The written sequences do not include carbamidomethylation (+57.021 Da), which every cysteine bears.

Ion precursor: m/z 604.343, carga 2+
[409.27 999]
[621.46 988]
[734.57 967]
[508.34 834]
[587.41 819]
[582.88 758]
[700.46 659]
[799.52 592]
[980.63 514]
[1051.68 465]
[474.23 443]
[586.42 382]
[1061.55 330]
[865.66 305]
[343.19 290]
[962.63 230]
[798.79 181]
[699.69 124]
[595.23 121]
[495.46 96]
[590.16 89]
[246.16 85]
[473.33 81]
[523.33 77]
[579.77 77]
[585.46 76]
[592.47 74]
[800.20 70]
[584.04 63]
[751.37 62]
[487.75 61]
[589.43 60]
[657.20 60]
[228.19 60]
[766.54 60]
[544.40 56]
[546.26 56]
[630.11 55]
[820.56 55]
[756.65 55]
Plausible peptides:
* [Carbamyl]-LADMIIVYVK (prob. 90%)
Formula: C56H94N12O15S
Calculated mass: 1206.6682 Da
Share of listed intensity explained: 76%
Bonds covered: 9 of 9
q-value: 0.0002
Protein's organism: Bacillus subtilis
Order not fixed by the main ion series: none
Interpreted peaks:
b2	228.19
y2	246.16
b3	343.19
y3	409.27
b4	474.23
y4	508.34
b5	587.41
p-H2O++	595.23
y5	621.46
b6	700.46
y6	734.57
b7	799.52
y7	865.66
b8 or y8-H2O	962.63
y8	980.63
y9	1051.68
b9	1061.55

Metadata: This sample is of Bacillus subtilis subsp. subtilis str. 168 origin. Sample conditions: strain: 168 trp+; material: cells; extract: Lys-C digest; method: LTQ Orbitrap Elite, CID. Precursor fragmentation: CID. Expect fragment mass errors of up to 0.5 m/z.